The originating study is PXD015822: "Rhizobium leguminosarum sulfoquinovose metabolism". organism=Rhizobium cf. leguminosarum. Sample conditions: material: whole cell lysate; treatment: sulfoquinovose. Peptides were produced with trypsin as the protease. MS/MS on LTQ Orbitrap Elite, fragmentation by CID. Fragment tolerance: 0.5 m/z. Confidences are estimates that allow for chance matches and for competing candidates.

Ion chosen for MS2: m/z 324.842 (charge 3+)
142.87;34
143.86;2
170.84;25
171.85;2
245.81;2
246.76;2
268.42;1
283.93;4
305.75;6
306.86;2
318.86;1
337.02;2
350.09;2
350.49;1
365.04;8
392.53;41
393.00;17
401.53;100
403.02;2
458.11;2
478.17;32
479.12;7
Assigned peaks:
401.53: y_6++
170.84: b_2
393.00: y_6-H2O++ or y_6-NH3++
337.02: y_5++
Proposed peptide: GLEHLFEK
Match confidence: fairly confident, 85%
Elemental formula: C45H69N11O13; Order not shown by the fragments: G1-L2, H4-K8